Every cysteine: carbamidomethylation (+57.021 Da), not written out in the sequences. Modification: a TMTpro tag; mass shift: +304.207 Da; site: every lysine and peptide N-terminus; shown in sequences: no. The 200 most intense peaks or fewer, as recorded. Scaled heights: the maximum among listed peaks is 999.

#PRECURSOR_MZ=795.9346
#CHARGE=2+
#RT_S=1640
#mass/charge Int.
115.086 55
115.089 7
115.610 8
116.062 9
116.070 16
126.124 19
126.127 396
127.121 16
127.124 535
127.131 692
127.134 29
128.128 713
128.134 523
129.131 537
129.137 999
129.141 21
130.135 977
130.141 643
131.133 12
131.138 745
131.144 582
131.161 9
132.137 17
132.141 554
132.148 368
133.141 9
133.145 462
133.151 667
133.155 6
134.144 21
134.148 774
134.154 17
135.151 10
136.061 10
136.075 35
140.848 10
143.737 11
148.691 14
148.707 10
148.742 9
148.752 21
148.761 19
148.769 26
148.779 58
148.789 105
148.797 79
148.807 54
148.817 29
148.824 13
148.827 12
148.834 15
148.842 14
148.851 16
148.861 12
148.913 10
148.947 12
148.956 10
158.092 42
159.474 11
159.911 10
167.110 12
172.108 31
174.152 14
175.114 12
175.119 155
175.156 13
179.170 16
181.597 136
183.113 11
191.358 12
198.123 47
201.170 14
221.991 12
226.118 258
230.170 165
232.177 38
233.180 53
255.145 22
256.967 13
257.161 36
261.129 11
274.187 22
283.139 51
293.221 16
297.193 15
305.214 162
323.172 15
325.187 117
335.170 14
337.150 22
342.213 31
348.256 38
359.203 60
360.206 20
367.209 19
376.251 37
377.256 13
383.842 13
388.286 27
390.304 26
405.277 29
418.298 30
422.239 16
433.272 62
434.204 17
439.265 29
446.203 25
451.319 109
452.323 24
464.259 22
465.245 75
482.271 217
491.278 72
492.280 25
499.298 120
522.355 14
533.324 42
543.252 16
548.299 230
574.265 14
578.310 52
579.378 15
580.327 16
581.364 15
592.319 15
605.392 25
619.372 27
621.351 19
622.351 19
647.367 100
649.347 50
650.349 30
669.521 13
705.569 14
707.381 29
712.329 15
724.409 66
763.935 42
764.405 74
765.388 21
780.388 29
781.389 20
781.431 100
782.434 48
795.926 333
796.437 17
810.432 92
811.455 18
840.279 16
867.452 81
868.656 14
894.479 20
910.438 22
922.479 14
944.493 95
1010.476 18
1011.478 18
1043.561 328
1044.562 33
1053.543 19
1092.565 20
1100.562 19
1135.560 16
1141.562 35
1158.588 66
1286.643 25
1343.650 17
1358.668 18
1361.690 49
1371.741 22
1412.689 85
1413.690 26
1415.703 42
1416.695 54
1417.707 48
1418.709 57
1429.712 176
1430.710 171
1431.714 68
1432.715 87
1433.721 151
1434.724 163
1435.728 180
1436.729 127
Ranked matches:
#1 QDVYGPQPQVR [near certain]
PTMs: only the fixed ones
Chemical formula: C64[13C]7H112N18[15N]2O21
Calculated mass: 1589.8486 Da
Mass error: +3.8 ppm
Matched intensity: 74%
Residues whose order the peaks leave open: P6-Q7, P8-Q9
Identified fragments: 175.119 = y1, 274.187 = y2, 499.298 = y4, 724.409 = y6, 781.431 = y7, 944.493 = y8, 1043.561 = y9, 1158.588 = y10, 433.272 = b1, 548.299 = b2, 647.367 = b3, 810.432 = b4, 867.452 = b5, 1092.565 = b7, 158.092 = y1-NH3, 257.161 = y2-NH3, 482.271 = y4-NH3, 707.381 = y6-NH3, 764.405 = y7-NH3, 1141.562 = y10-NH3, 405.277 = a1, 619.372 = a3, 782.434 = a4, 795.926 = prec(2+), 283.139 = int. GPQ, 323.172 = int. PQP, 325.187 = int. PQV, 446.203 = int. YGPQ, 136.075 = imm. Y, 305.214 = cleaved tag, 126.124 = reporter, 126.127 = reporter, 127.121 = reporter, 127.124 = reporter, 127.131 = reporter, 127.134 = reporter, 128.128 = reporter, 128.134 = reporter, 129.131 = reporter, 129.137 = reporter, 129.141 = reporter, 130.135 = reporter, 130.141 = reporter, 131.133 = reporter, 131.138 = reporter, 131.144 = reporter, 132.137 = reporter, 132.141 = reporter, 132.148 = reporter, 133.141 = reporter, 133.145 = reporter, 133.151 = reporter, 133.155 = reporter, 134.144 = reporter, 134.148 = reporter, 134.154 = reporter, 135.151 = reporter, 1044.562 = y9 iso1

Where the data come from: Sample species: Mus musculus. Protease used: trypsin. Peptides were fragmented with HCD and the spectra were recorded on Orbitrap Eclipse.